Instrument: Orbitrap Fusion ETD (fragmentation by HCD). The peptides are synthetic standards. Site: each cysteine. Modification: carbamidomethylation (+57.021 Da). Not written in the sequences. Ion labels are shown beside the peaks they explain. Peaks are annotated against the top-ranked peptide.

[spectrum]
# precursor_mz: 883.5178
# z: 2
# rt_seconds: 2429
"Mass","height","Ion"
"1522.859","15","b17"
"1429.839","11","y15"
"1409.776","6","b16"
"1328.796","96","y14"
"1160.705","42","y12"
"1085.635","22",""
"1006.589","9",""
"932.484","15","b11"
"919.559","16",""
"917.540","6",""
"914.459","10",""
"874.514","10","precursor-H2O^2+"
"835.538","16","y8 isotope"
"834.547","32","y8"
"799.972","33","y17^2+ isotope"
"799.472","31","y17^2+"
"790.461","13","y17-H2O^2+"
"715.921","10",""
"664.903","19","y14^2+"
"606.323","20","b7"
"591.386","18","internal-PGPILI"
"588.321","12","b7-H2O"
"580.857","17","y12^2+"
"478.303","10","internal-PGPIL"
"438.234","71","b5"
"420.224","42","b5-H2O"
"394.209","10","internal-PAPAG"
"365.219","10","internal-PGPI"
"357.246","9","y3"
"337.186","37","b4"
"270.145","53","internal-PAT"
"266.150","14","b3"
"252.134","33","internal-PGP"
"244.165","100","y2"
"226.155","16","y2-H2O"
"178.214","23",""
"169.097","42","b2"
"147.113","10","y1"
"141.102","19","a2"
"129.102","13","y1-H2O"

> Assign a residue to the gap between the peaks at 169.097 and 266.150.
The two peaks differ by 97.053; this matches proline (P), residue mass 97.053.

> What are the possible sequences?
APPATPAPAGTPGPILIPK
Assignment confidence: probable, 95%

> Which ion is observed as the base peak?
The annotation at m/z 244.165 is y2, which stands for the last 2 residues (PK), charge 1+.

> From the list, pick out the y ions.
y1, y2, y3, y8, y12, y14, y15 and y17.